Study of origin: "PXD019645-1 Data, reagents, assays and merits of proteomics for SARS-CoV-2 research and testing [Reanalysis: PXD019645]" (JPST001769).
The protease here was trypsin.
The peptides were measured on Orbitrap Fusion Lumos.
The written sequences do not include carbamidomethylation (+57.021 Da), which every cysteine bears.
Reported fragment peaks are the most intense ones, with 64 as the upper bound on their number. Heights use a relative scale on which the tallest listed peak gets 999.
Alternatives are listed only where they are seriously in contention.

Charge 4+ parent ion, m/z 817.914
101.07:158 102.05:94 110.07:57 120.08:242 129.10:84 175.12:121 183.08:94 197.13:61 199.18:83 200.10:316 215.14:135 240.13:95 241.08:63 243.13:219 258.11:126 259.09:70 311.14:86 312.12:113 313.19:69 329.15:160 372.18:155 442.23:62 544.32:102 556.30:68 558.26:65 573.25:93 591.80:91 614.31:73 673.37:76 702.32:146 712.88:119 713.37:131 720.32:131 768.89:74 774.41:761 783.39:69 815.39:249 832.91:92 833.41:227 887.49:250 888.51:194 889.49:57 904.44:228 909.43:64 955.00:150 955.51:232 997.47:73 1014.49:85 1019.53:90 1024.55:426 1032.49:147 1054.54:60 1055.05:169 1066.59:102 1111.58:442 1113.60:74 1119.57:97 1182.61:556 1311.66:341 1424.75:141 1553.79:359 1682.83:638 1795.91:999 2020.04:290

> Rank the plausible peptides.
EKEADFLAQEAQLLEELEASHITEQQLR (99%)

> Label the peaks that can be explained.
1795.91 = y15; 774.41 = y6; 1682.83 = y14; 1182.61 = y10; 1111.58 = y9; 1024.55 = y8; 1553.79 = y13; 1311.66 = y11; 200.10 = int(AQ); 2020.04 = y17-NH3; 887.49 = y7; 815.39 = b7-H2O; 120.08 = imm F; 955.51 = y16²⁺ 13C; 904.44 = b8; 833.41 = b7; 243.13 = int(LE); 329.15 = int(AQE); 101.07 = imm Q; 372.18 = int(LEE); 955.00 = y16²⁺; 1032.49 = b9; 702.32 = b6-H2O; 1424.75 = y12; 215.14 = int(IT); 720.32 = b6; 713.37 = y12²⁺ 13C; 258.11 = int(QE); 175.12 = y1; 712.88 = y12²⁺; 544.32 = y4; 240.13 = b2-H2O; 102.05 = a1; 573.25 = b5; 832.91 = y14-H2O²⁺; 591.80 = y10²⁺; 311.14 = int(AQE-H2O); 1014.49 = b9-H2O; 673.37 = y5; 768.89 = y13-NH3²⁺; 259.09 = int(EE); 313.19 = int(LAQ); 556.30 = y9²⁺; 241.08 = int(EE-H2O); 442.23 = int(LAQE); 197.13 = int(IT-H2O); 1054.54 = y18²⁺; 110.07 = imm H

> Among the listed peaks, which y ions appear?
y1, y4, y5, y6, y7, y8, y9, y10, y11, y12, y13, y14, y15, y16 and y18.

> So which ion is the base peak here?
m/z 1795.91 is due to y15, that is, the last 15 residues (LEELEASHITEQQLR), charge 1+.

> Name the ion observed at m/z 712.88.
Peak at m/z 712.88, assigned y12²⁺: the last 12 residues (LEASHITEQQLR), charge 2+.

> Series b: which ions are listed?
b5, b6, b7, b8 and b9.